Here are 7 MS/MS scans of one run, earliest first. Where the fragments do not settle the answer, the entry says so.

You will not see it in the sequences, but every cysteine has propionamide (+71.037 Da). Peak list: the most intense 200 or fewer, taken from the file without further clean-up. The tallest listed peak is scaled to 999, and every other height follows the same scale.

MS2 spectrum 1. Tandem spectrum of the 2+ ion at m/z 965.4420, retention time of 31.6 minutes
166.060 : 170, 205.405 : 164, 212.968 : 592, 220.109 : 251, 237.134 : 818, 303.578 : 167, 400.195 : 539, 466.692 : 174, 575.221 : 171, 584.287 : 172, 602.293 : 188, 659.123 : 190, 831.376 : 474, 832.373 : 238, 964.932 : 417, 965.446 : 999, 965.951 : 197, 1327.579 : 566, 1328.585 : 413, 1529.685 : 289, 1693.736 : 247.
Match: VHYTTPDFHPEGAGACR with an M+1 precursor - 90%
Calculated monoisotopic mass: 1927.8635 Da; Source protein: Sulfatase N-terminal domain-containing protein (LOC516494, A0ABI0NMJ8); Residues: 480-496; Species: Bos taurus; Stretches of unproven order: V1-H2, P6-H9, P10-R17
Fragment assignments: b2+ 237.13 | y12+ 1327.58 | b3+ 400.20 | y8+ 831.38 | p++ 964.93 | y12+ M+1 1328.59 | y14+ 1529.69 | y8+ M+1 832.37 | b5+ 602.29 | b5-H2O+ 584.29

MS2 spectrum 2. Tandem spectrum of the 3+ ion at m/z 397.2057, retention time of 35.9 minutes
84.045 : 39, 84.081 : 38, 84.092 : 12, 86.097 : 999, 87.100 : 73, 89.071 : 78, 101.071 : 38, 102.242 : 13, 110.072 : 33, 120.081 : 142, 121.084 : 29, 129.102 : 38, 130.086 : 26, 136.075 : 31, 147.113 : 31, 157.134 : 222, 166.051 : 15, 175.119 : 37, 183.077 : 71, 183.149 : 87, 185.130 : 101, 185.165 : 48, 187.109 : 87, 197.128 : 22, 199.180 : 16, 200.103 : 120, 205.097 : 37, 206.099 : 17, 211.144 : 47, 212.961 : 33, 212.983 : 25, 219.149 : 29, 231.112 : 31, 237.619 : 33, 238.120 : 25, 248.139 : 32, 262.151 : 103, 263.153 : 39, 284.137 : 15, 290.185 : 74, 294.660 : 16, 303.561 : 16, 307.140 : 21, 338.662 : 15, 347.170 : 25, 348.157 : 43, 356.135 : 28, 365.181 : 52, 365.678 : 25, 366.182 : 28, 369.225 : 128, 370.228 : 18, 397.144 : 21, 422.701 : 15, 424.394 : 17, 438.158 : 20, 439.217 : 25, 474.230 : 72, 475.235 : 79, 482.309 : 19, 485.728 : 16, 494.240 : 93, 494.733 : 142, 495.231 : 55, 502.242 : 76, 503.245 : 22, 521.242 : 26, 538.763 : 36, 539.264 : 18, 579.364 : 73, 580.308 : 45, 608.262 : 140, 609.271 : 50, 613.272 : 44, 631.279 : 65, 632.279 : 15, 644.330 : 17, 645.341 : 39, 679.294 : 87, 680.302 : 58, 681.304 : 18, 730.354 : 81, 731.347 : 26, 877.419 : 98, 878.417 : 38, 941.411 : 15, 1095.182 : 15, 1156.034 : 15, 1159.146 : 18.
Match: LAQFVEHW[Dioxidation]K - 90%
Calculated monoisotopic mass: 1188.5928 Da; Precursor mass error: +2.1 ppm; Source protein: Spectrin alpha chain, non-erythrocytic 1 (SPTAN1, A0A3Q1N827); Residues: 1850-1858; Species: Bos taurus; Stretches of unproven order: none
Fragment assignments: Imm-L/I 86.10 | a2+ 157.13 | Imm-F 120.08 | y7-NH3++ 494.73 | internal AQ 200.10 | b2+ 185.13 | y6+ 877.42 | y7-H2O++ 494.24 | y5+ 730.35 | y3+ 502.24 | Imm-L/I M+1 87.10 | y4+ 631.28 | y7-NH3++ M+1 495.23 | y2+ 365.18 | y4-H2O+ 613.27 | y2-NH3+ 348.16 | Imm-E-H2O 84.05 | y1-H2O+ 129.10 | y6+ M+1 878.42 | Imm-Q 101.07 | Imm-K-NH3 84.08 | y8++ 538.76 | Imm-H 110.07 | y1+ 147.11 | Imm-F M+1 121.08 | y2+ M+1 366.18 | internal HW[Dioxidation] 356.14 | y1-NH3+ 130.09 | y2-H2O+ 347.17 | y5++ 365.68 | y6++ 439.22 | y3+ M+1 503.25 | y4-H2O++ 307.14 | y8++ M+1 539.26 | y4+ M+1 632.28

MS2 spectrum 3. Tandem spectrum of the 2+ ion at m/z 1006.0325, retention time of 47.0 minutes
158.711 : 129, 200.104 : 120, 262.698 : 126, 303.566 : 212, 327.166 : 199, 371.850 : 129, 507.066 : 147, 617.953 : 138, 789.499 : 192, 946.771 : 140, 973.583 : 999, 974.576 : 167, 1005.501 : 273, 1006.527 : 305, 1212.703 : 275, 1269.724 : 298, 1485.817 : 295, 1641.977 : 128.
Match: AQPSAASEGPAAPSPPPPLLR - 90%
Calculated monoisotopic mass: 2010.0534 Da; Precursor mass error: -1.5 ppm; Source protein: Synaptic vesicle membrane protein VAT-1 homolog (VAT1, F1MUP9); Residues: 38-58; Species: Bos taurus; Peptide ends: one end was not made by the enzyme; Stretches of unproven order: A1-Q2, P3-A6, S7-E8, P10-A12, P13-S14, P15-R21
Fragment assignments: y9+ 973.58 | y13+ 1269.72 | y15+ 1485.82 | y12+ 1212.70 | internal PSAA 327.17 | y7+ 789.50 | b2+ 200.10

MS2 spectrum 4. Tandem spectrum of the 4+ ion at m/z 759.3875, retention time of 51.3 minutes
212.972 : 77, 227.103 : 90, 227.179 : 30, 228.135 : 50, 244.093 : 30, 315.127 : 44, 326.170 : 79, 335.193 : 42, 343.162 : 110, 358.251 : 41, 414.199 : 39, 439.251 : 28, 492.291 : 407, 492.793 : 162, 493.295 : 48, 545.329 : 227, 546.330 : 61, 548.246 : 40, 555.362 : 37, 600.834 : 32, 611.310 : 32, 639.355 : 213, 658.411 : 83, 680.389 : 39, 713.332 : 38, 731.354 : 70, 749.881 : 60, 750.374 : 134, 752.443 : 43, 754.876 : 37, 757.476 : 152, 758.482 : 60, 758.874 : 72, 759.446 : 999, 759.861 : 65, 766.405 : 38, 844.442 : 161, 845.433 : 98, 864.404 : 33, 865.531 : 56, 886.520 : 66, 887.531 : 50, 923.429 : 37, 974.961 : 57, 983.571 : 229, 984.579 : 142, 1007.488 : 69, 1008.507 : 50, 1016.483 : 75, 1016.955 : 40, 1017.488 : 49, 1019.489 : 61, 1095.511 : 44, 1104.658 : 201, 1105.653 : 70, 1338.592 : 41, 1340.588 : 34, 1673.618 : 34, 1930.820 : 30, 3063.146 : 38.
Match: KLDSEASLYSEDKPGSPSGTPEVLPISTK with an M+2 precursor - 90%
Calculated monoisotopic mass: 3031.5237 Da; Source protein: Calcium-independent phospholipase A2-gamma (PNPLA8, A0AAA9RYE9); Residues: 263-291; Species: Bos taurus; Stretches of unproven order: K1-S7, S10-D12, K13-G19, P25-I26, S27-K29
Fragment assignments: y9++ 492.29 | y9+ 983.57 | y5+ 545.33 | y9++ M+1 492.79 | b8+ 844.44 | y7+ 757.48 | y9+ M+1 984.58 | internal PSGT 343.16 | internal PE 227.10 | y6+ 658.41 | internal PEV 326.17 | b20-H2O++ 1016.48 | b7+ 731.35 | b9+ 1007.49 | y8+ 886.52 | y5+ M+1 546.33 | y7+ M+1 758.48 | b19++ 974.96 | y8+ M+1 887.53 | y9++ M+2 493.30 | y3+ 335.19 | b12+ 1338.59 | b20-NH3++ 1016.96 | b7-H2O+ 713.33 | internal PEVL 439.25

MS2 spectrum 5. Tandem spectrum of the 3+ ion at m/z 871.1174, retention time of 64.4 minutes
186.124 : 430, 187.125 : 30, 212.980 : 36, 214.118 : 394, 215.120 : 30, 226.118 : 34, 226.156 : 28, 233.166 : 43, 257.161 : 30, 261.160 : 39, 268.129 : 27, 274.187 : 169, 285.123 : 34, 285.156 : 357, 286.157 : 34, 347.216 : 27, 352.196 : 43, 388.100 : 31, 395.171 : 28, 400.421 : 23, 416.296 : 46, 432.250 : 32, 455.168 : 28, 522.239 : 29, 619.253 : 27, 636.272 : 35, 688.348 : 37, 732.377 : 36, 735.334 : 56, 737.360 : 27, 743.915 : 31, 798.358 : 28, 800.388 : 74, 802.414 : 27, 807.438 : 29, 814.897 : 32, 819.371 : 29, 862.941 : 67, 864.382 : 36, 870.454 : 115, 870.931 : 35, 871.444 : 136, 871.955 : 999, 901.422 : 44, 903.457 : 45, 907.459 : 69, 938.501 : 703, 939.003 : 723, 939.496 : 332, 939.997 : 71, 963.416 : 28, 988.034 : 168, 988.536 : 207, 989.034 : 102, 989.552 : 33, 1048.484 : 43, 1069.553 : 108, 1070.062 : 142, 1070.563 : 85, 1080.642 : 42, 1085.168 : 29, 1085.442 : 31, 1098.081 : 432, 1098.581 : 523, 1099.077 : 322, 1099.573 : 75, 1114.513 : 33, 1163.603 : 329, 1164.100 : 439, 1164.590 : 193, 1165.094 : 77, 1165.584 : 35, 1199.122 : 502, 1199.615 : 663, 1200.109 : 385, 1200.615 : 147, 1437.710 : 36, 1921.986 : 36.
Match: NVAMGYVPYEYSRPGTPLLVEVR with an M+1 precursor - 90%
Calculated monoisotopic mass: 2609.3312 Da; Source protein: Aminomethyltransferase, mitochondrial (AMT, P25285); Residues: 353-375; Species: Bos taurus; Stretches of unproven order: N1-V2, P8-E10, Y11-R13, P14-E21, V22-R23
Fragment assignments: y16++ M+1 939.00 | y16++ 938.50 | y21++ M+1 1199.62 | y19++ M+1 1098.58 | y21++ 1199.12 | y20++ M+1 1164.10 | y19++ 1098.08 | a2+ 186.12 | b2+ 214.12 | y21++ M+2 1200.11 | b3+ 285.16 | y20++ 1163.60 | y19++ M+2 1099.08 | y17++ M+1 988.54 | y2+ 274.19 | y17++ 988.03 | y21++ M+3 1200.62 | y18++ M+1 1070.06 | y18++ 1069.55 | y17++ M+2 989.03 | y18++ M+2 1070.56 | y19++ M+3 1099.57 | y10+ 1080.64 | b6+ 636.27 | b3+ M+1 286.16 | y13++ 743.92 | a2+ M+1 187.13 | a3+ 257.16 | b2+ M+1 215.12 | b3-NH3+ 268.13 | b6-NH3+ 619.25

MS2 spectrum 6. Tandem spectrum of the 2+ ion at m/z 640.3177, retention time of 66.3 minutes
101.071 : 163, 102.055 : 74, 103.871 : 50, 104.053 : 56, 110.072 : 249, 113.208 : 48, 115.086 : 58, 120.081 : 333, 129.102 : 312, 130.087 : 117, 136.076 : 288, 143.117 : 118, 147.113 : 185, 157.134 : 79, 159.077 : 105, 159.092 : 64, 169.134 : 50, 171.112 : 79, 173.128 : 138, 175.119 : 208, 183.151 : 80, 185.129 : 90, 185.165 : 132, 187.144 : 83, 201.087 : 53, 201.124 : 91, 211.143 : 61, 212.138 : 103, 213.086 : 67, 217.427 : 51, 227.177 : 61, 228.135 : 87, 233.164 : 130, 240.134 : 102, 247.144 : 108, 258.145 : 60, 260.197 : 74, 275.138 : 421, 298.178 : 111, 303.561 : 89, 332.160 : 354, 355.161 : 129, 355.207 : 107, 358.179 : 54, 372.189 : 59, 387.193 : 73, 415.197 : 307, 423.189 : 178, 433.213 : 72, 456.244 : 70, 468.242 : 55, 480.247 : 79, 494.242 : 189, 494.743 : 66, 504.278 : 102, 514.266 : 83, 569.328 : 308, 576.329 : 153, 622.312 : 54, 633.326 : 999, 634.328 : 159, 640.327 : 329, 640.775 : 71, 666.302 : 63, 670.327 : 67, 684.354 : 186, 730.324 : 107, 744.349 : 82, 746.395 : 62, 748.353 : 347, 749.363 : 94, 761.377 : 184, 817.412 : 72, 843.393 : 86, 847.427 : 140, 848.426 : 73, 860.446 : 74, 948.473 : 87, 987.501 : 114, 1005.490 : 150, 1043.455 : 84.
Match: [Formyl]-FVGTVDPIM[Oxidation]EK - 85%
Calculated monoisotopic mass: 1278.6166 Da; Precursor mass error: +3.3 ppm; Source protein: Argininosuccinate lyase (ASL, Q3SZJ0); Residues: 13-23; Species: Bos taurus; Stretches of unproven order: F1-V2, M9-E10
Fragment assignments: y5+ 633.33 | b2+ 275.14 | b3+ 332.16 | y6+ 748.35 | Imm-F 120.08 | y1-H2O+ 129.10 | y5-CH4SO+ 569.33 | b4-H2O+ 415.20 | y9-H2O++ 494.24 | y6-CH4SO+ 684.35 | y1+ 147.11 | y3+ 423.19 | y5+ M+1 634.33 | y9+ 1005.49 | y7+ 847.43 | internal TV-CO 173.13 | y1-NH3+ 130.09 | a2+ 247.14 | internal GT 159.08 | y6+ M+1 749.36 | internal TV 201.12 | y8+ 948.47 | b5-H2O+ 514.27 | b7+ 744.35 | internal PI-CO 183.15 | Imm-E 102.06 | y7+ M+1 848.43 | b4+ 433.21 | internal DP 213.09 | y9-H2O++ M+1 494.74 | internal PI 211.14 | y2-H2O+ 258.15 | Imm-M 104.05 | internal PIM[Oxidation] 358.18

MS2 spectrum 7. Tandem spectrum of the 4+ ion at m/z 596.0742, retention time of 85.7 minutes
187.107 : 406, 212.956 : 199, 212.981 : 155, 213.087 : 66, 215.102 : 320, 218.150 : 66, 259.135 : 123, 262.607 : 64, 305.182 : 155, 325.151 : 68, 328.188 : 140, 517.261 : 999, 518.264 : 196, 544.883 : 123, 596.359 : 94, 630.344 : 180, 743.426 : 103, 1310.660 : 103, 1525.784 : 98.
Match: DVLATNGVIHFIDELLIPDSAK with an M+1 precursor - 80%; else DVLATN[Deamidated]GVIHFIDELLIPDSAK - 10%
A deamidated peptide is hard to tell from a heavier isotope of the unmodified one.
Source protein: Transforming growth factor-beta-induced protein ig-h3 (TGFBI, P55906); Residues: 356-377; Species: Bos taurus
Fragment assignments under the best match: y5+ 517.26 | a2+ 187.11 | b2+ 215.10 | y5+ M+1 518.26 | y6+ 630.34 | y3+ 305.18 | b3+ 328.19 | y5++ 259.14 | y7+ 743.43 | y2+ 218.15 | internal PD 213.09

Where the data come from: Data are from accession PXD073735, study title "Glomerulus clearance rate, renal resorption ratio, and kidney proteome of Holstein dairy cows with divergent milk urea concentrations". This sample is of Bos taurus origin. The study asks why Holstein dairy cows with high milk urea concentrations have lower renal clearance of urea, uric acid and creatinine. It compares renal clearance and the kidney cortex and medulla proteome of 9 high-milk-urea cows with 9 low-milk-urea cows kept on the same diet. Sample details: strain: German Holstein; material: kidney cortex and medulla; medium: total mixed ration, 15% crude protein. The digestion used trypsin. Which instrument? Q Exactive HF.